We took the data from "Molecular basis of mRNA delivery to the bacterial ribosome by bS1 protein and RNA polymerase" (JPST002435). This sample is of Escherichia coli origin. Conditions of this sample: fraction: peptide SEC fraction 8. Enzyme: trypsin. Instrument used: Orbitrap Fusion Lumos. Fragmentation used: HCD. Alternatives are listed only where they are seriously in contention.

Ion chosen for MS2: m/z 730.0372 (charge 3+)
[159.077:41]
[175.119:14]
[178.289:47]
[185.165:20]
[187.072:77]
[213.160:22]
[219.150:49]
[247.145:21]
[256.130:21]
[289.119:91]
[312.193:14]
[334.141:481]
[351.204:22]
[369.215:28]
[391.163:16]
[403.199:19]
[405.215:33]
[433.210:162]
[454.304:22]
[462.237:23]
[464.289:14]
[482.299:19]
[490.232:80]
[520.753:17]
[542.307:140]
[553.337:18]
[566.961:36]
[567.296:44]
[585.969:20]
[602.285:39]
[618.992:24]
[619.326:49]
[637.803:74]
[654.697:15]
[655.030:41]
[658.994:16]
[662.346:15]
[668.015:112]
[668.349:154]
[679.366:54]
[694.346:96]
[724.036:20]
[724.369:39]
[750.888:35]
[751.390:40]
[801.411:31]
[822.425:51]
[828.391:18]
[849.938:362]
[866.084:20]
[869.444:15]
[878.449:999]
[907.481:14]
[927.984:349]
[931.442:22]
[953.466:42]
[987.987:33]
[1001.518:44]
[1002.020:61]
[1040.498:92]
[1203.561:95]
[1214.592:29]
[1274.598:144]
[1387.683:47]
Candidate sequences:
#1 DAFVGPTLIAYSME[Methyl]HPGAAAR (prob. 0.90)
Mods: methylation on E14 | Formula: C98H150N26O29S | Calculated mass: 2187.0783 Da | Intensity explained: 88% | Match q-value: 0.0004 | Protein: Large ribosomal subunit protein uL10 (rplJ, P0A7J5) | Taxon: Escherichia coli | Precursor neutral mass: 2187.090 Da
Identified fragments: {"a2": 159.08, "y1": 175.12, "b2": 187.07, "internal FV-CO": 219.15, "internal FV": 247.15, "internal GPT": 256.13, "internal PTL": 312.19, "b3": 334.14, "internal GPTL": 369.22, "y8-NH3²⁺": 403.20, "a4": 405.22, "b4": 433.21, "a5": 462.24, "b5": 490.23, "y10²⁺": 520.75, "y6": 542.31, "y11²⁺": 602.29, "y18³⁺": 618.99, "y18³⁺ isotope": 619.33, "y12²⁺": 637.80, "y7-NH3": 662.35, "y19³⁺": 668.02, "y19³⁺ isotope": 668.35, "y7": 679.37, "y13²⁺": 694.35, "p-H2O³⁺": 724.04, "p-H2O³⁺ isotope": 724.37, "y14²⁺": 750.89, "y14²⁺ isotope": 751.39, "b8": 801.41, "y8": 822.43, "y16²⁺": 849.94, "y17-H2O²⁺": 869.44, "y17²⁺": 878.45, "y18²⁺": 927.98, "y9": 953.47, "y19²⁺": 1001.52, "y19²⁺ isotope": 1002.02, "y10": 1040.50, "y11": 1203.56, "y12": 1274.60, "y13": 1387.68}